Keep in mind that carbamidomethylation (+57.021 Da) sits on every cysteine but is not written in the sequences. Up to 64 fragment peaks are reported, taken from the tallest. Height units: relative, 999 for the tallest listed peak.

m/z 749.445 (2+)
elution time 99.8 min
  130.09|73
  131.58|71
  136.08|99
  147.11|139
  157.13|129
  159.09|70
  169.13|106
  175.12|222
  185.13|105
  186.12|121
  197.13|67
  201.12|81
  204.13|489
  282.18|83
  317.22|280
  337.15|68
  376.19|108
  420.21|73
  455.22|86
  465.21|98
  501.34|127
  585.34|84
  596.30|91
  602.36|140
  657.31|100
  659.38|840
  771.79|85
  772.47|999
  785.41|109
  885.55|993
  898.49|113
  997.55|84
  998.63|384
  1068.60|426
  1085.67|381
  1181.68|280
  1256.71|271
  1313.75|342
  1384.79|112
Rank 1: IAGGNSLLLGLINSR
Conf.: 99%
Elemental formula: C65H116N20O20
Share of listed intensity explained: 59%
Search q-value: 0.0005
Source protein: Ribosome maturation factor rimM (KK1_048080, A0A151UGW7)
Measured neutral mass: 1496.875 Da
Stretches of unproven order: G3-N5, N13-S14
Ion assignments: 157.13 = a2, 175.12 = y1, 185.13 = b2, 201.12 = int(SL), 376.19 = y3, 585.34 = y5-NH3, 596.30 = b7-NH3, 602.36 = y5, 659.38 = y6, 772.47 = y7, 885.55 = y8, 998.63 = y9, 1085.67 = y10, 1313.75 = y13, 1384.79 = y14

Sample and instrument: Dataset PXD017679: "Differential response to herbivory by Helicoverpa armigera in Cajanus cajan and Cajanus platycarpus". In terms of species, the sample is from Cajanus cajan. Experimental condition: material: leaf. The peptides result from digestion with trypsin. Run on Q Exactive HF.